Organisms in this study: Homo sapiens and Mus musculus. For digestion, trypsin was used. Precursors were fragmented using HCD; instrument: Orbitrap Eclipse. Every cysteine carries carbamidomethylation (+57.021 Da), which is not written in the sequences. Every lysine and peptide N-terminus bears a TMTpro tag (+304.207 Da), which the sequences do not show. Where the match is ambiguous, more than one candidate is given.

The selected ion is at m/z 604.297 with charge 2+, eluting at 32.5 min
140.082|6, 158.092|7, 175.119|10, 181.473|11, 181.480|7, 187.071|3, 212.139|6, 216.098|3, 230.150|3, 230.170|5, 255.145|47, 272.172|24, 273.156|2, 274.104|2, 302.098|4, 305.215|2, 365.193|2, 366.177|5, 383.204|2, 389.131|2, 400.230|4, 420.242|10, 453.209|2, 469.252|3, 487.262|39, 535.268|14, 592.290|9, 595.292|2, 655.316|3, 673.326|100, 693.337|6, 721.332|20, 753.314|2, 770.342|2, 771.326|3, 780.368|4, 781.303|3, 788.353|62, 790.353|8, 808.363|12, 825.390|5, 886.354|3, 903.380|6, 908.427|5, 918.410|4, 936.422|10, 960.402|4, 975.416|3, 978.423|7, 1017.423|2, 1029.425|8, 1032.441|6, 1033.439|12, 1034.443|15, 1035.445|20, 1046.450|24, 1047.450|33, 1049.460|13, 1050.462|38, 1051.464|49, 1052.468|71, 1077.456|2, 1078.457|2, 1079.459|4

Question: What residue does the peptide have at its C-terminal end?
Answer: Arginine, R.

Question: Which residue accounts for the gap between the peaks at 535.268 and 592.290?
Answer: Gap 57.022: glycine (G), residue mass 57.021.

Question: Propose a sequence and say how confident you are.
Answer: DDGESQPR 99%

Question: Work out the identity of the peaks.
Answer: y1-NH3 = 158.09, y1 = 175.12, internal GE = 187.07, internal SQ = 216.10, y2-NH3 = 255.15, y2 = 272.17, internal GES = 274.10, internal DGE = 302.10, intact tag = 305.22, y3-NH3 = 383.20, internal DGES = 389.13, y3 = 400.23, b1 = 420.24, y4-H2O = 469.25, y4 = 487.26, b2 = 535.27, b3 = 592.29, precursor-H2O++ = 595.29, y6-H2O = 655.32, y6 = 673.33, a4 = 693.34, b4 = 721.33, y7-H2O = 770.34, y7-NH3 = 771.33, a5 = 780.37, y7 = 788.35, b5-H2O = 790.35, b5 = 808.36, a6 = 908.43, b6-H2O = 918.41, b6 = 936.42

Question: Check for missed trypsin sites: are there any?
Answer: Missed sites: 0.

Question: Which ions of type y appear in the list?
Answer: y1, y2, y3, y4, y6 and y7.

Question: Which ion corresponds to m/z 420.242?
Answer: The peak at m/z 420.242 belongs to b1, i.e. the first residue (D), charge 1+.